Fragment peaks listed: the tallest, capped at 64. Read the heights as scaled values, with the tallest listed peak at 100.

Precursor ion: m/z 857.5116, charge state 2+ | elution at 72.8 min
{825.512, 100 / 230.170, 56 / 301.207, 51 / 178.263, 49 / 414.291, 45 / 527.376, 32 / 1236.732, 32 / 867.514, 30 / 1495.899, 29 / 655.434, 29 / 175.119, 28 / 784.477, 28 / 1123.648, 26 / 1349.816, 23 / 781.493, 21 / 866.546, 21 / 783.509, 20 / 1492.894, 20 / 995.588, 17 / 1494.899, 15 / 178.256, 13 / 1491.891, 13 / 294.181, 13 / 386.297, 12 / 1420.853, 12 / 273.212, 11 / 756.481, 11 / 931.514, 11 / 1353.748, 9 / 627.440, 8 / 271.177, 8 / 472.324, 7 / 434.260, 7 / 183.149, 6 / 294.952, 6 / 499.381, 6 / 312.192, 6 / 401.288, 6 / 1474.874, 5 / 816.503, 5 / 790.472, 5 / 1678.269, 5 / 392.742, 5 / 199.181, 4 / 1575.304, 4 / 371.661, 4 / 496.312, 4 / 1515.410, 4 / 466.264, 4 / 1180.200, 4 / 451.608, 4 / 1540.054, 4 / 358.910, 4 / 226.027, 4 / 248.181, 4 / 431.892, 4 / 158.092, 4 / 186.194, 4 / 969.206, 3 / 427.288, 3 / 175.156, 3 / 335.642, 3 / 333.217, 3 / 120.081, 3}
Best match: (+229.16)-ALLQEM(+15.99)PLTALLR
Estimated confidence: 99%
Molecular formula: C74[13C]4H137N18[15N]O21S; Calculated mass: 1713.0062 Da; Precursor error: +1.4 ppm; Matched intensity: 68%
Fragment matches:
825.51 precursor-64(2+)
230.17 whole tag
301.21 b1
414.29 b2
527.38 b3
1236.73 y11-64
867.51 b6-64
655.43 b4
175.12 y1
784.48 b5
1123.65 b8-18
1349.82 y12-64
866.55 y8-64
783.51 y7
995.59 y9-64
294.18 internal PLT-18
386.30 a2
273.21 a1
756.48 a5
931.51 b6
627.44 a4
271.18 y2-17
472.32 y4
499.38 a3
312.19 internal PLT
401.29 y3
496.31 internal PLTAL
158.09 y1-17

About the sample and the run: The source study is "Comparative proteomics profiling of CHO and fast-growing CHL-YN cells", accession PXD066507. The sample derives from Cricetulus griseus. The sample: tmt channels: CHO-K1-IgG cells, CHL-YN-IgG cells, lung tissue (triplicates); fraction: 23. The sample was digested using trypsin. Acquired on Orbitrap Fusion Lumos with HCD.